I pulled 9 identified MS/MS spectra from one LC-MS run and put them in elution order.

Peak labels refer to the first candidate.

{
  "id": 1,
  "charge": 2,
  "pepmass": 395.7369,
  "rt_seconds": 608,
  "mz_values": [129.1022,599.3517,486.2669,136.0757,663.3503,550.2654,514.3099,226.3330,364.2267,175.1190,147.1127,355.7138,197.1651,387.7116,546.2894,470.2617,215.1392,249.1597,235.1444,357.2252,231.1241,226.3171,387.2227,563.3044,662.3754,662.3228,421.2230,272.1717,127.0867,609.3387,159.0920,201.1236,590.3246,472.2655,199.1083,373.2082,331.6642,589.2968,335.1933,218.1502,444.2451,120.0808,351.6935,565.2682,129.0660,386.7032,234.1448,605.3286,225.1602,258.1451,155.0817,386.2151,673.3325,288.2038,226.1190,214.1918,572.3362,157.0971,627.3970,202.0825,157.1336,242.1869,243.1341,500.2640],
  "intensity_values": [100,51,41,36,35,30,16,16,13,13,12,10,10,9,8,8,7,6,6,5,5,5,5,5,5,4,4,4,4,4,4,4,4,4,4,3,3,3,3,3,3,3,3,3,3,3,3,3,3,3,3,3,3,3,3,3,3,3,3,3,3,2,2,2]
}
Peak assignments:
147.1127: y1
234.1448: y2
335.1933: y3
563.3044: y5
662.3754: y6
129.1022: y1-H2O
387.2227: p-NH3 2+
Putative peptide: KVDITSK [90%]
Formula: C34H63N9O12
Bond coverage: 5 of 6

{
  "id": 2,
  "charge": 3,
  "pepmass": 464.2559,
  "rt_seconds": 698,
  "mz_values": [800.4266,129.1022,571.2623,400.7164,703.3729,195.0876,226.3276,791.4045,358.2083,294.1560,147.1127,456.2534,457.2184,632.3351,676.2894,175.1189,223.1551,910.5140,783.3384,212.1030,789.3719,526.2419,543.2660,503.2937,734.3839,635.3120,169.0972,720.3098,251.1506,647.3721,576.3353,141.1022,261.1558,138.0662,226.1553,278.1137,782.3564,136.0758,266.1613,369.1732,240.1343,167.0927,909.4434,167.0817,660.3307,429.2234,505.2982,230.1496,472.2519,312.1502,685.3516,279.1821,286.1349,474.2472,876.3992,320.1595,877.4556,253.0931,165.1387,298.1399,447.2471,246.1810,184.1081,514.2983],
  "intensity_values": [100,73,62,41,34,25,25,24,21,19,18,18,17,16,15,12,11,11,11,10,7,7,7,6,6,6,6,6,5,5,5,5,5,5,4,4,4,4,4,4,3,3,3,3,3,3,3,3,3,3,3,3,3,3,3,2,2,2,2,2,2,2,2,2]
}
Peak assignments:
147.1127: y1
505.2982: y4
576.3353: y5
647.3721: y6
877.4556: y8
230.1496: b2
358.2083: b3
514.2983: b5
129.1022: y1-H2O
Putative peptide: TKQGVTEAAEKTK [90%]
Formula: C58H103N17O22
Bond coverage: 7 of 12
Further peaks fit a co-eluting peptide: HGVYNPNK/2 at m/z 464.74, with b2 195.0876, y2 261.1558, b3 294.1560, b4 457.2184, y4 472.2519, b5 571.2623, y5 635.3120, y6 734.3839, b7 782.3564, y7 791.4045

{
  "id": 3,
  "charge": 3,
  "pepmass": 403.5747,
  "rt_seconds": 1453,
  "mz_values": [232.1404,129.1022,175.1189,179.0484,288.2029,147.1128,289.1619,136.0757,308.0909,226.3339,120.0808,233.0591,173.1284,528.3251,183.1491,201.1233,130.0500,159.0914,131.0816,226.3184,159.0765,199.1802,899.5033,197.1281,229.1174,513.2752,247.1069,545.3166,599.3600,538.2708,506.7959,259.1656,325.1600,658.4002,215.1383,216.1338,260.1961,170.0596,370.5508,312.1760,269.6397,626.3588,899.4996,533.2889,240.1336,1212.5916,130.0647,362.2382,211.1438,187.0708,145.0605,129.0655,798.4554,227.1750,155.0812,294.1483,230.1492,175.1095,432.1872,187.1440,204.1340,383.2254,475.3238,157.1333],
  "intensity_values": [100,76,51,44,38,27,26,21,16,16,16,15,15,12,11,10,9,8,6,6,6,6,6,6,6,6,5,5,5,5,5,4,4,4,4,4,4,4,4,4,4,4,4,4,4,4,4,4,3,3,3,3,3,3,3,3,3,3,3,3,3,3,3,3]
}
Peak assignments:
147.1128: y1
528.3251: y4
599.3600: y5
798.4554: y7
899.5033: y8
506.7959: y9 2+
370.5508: y10 3+
197.1281: b2
129.1022: y1-H2O
Putative peptide: VPLTAQAPQRK [90%]
Formula: C53H93N17O15
Bond coverage: 7 of 10

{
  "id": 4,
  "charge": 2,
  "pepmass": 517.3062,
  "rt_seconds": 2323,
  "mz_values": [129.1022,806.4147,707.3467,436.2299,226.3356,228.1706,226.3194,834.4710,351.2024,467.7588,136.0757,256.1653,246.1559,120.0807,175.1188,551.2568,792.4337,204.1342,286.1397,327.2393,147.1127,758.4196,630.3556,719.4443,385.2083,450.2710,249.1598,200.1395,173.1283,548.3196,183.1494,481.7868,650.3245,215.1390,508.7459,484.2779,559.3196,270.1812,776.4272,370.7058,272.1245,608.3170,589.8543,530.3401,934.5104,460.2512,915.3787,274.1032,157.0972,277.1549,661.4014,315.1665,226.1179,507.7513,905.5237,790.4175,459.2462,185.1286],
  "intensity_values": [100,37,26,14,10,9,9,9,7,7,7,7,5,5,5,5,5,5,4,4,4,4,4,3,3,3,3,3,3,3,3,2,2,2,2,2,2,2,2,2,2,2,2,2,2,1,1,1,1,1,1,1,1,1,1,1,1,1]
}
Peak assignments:
147.1127: y1
204.1342: y2
351.2024: y3
450.2710: y4
719.4443: y7
834.4710: y8
481.7868: y9 2+
200.1395: b2
315.1665: b3
129.1022: y1-H2O
120.0807: F immonium
Putative peptide: AKDGLVVFGK [90%]
Formula: C48H80N12O13
Bond coverage: 7 of 9
Further peaks fit a co-eluting peptide: LYQAVVDAR/2 at m/z 517.78, with y1 175.1188, y2 246.1559, b2 277.1549, y4 460.2512, y5 559.3196, y6 630.3556, y7 758.4196

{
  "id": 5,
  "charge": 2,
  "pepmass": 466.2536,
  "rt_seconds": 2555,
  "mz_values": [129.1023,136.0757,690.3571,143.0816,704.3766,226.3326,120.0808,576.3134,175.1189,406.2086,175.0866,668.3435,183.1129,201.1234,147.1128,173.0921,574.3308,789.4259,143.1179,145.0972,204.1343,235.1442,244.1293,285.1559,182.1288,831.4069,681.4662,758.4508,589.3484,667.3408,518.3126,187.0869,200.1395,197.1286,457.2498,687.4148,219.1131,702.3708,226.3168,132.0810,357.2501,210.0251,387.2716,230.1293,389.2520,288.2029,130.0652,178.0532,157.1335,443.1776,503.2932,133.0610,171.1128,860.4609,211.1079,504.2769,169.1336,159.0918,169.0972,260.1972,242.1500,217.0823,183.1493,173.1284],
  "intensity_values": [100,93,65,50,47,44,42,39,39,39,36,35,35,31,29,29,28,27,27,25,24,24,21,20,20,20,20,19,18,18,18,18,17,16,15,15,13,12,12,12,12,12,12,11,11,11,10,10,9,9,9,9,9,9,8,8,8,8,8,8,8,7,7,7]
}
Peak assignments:
175.1189: y1
288.2029: y2
387.2716: y3
518.3126: y4
589.3484: y5
704.3766: y6
211.1079: b2-NH3
200.1395: a2
457.2498: p-H2O 2+
Putative peptide: QVDAMVLR [90%]
Formula: C39H70N12O12S
Bond coverage: 6 of 7

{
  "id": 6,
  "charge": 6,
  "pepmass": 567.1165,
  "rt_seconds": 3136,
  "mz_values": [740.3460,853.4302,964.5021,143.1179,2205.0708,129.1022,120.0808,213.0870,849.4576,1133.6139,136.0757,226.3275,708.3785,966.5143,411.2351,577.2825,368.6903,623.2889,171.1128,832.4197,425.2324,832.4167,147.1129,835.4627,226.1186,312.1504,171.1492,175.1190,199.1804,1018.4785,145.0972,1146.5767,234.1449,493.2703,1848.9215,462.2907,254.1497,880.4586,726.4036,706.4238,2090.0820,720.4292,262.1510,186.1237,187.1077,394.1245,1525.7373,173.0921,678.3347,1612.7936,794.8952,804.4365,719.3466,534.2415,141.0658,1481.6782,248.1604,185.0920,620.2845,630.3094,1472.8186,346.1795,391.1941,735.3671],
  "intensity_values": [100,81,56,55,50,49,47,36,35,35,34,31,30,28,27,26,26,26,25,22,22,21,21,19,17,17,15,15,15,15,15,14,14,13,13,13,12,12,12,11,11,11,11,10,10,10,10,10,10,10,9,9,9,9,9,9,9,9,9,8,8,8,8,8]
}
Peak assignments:
175.1190: y1
262.1510: y2
391.1941: y3
735.3671: y6
832.4167: y7
1018.4785: y9
1146.5767: y10
1612.7936: y14
1848.9215: y16
2205.0708: y19
120.0808: F immonium
Putative peptide: GGAEVHIFAPDVPQMHVIDHTKGEPSEKESR [90%]
Formula: C147H229N43O48S
Bond coverage: 10 of 30
Further peaks fit a co-eluting peptide: DNGKHALIIYDDLSK/3 at m/z 567.97, with y1 147.1129, y2 234.1449, y5 577.2825, b6 623.2889, y6 740.3460, b8 849.4576, y7 853.4302, y8 966.5143, y13 1472.8186

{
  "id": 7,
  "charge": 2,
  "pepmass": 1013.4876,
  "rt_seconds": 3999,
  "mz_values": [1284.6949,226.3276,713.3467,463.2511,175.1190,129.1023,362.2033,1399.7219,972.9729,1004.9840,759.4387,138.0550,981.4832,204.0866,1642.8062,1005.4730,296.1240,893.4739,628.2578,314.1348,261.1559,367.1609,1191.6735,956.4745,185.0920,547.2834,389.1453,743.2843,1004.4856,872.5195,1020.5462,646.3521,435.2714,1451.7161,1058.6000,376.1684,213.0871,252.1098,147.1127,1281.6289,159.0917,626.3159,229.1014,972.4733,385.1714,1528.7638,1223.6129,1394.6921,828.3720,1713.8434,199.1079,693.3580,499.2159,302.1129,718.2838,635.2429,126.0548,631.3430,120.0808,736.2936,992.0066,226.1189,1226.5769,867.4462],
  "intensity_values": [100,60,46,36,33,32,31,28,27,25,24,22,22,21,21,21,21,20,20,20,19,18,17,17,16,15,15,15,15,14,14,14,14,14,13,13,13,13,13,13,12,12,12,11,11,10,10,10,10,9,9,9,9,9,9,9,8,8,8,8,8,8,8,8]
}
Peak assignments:
175.1190: y1
435.2714: y3
693.3580: y5
893.4739: y7
1191.6735: y10
547.2834: y4-NH3
981.4832: p-CH4SO 2+
120.0808: F immonium
Putative peptide: QM[Oxidation]DTNNDGKLSLEEFIR [90%]
Formula: C84H136N24O32S
Bond coverage: 5 of 16

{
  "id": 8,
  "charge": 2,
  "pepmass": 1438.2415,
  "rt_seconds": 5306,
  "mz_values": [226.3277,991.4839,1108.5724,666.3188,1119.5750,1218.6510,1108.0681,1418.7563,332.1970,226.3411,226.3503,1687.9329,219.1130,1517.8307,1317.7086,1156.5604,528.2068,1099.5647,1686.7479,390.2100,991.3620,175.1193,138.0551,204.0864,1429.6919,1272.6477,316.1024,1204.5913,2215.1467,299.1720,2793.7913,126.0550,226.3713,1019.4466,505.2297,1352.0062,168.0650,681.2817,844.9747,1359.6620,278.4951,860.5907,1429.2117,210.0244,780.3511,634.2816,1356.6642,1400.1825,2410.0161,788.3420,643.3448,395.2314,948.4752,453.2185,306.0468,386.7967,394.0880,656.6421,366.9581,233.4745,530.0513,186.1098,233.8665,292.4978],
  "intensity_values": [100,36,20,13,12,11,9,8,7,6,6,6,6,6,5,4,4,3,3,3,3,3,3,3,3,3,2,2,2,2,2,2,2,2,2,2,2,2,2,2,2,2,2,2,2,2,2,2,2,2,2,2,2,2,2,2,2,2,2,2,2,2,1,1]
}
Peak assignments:
175.1193: y1
390.2100: y3
666.3188: y5
991.4839: y8
1119.5750: y9
1218.6510: y10
1317.7086: y11
1418.7563: y12
1517.8307: y13
1687.9329: y15
2215.1467: y20
1108.0681: y20 2+
1272.6477: y23 2+
219.1130: b2
332.1970: b3
1099.5647: y20-NH3 2+
643.3448: b6-H2O
505.2297: int. IDFE
528.2068: int. PNSND
1108.5724: y20 2+ isotope
Putative peptide: FAILTDPNSNDGLVTVVKPIDFETNR [99%]
Formula: C128H203N33O42
Bond coverage: 13 of 25

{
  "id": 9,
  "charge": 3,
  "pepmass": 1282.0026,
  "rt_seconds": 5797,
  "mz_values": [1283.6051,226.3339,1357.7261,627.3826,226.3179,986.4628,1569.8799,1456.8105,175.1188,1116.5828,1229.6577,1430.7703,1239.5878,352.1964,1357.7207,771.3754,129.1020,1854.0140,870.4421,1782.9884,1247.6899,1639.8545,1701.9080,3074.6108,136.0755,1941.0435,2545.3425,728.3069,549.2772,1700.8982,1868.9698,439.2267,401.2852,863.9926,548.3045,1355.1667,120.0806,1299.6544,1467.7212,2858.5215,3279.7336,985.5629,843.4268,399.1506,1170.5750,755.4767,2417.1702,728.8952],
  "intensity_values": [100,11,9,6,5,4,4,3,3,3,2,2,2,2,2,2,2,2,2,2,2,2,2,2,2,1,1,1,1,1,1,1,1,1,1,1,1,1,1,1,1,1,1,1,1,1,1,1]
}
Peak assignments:
175.1188: y1
401.2852: y3
627.3826: y5
755.4767: y6
1116.5828: y9
1229.6577: y10
1357.7261: y12
1456.8105: y13
728.8952: y13 2+
1569.8799: y14
1782.9884: y17
1854.0140: y18
1941.0435: y19
2858.5215: y28
352.1964: b3
439.2267: b4
771.3754: b7
986.4628: b9
1170.5750: b11
843.4268: b16 2+
549.2772: b5-H2O
1467.7212: b14-H2O
870.4421: b17-NH3 2+
1299.6544: b27-NH3 2+
120.0806: F immonium
Putative peptide: TLHSQGFSQPSLTTLSAFSAGGVLVGALC[Carbamidomethyl]NSKPELLR [99%]
Formula: C169H275N47O53S
Bond coverage: 18 of 36

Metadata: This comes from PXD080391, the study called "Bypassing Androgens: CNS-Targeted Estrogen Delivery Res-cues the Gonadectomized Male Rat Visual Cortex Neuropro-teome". Sample origin: Rattus norvegicus. Digested with trypsin. Instrument = Orbitrap Exploris 480.